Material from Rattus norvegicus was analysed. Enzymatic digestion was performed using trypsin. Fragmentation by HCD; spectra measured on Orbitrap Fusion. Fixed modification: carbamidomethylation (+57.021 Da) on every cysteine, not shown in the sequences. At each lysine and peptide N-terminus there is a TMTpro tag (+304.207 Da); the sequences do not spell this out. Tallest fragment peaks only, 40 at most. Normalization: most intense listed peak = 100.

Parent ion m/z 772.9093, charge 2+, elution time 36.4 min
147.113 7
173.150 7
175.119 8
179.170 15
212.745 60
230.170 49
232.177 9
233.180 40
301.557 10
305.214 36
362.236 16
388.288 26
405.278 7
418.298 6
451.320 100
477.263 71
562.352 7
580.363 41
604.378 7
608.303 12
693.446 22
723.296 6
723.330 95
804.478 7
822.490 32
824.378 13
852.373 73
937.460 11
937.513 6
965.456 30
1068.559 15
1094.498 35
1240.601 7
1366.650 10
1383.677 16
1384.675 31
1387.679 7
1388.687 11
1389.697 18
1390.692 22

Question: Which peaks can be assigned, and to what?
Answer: [(305.214, "whole tag"), (362.236, "b1"), (451.320, "y1"), (477.263, "b2"), (562.352, "y2-H2O"), (580.363, "y2"), (608.303, "b3"), (693.446, "y3"), (723.330, "b4"), (804.478, "y4-H2O"), (822.490, "y4"), (824.378, "a5"), (852.373, "b5"), (937.460, "a6"), (937.513, "y5"), (965.456, "b6"), (1068.559, "y6"), (1094.498, "b7")]

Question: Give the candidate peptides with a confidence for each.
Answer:
1. GDMDELEK, 0.99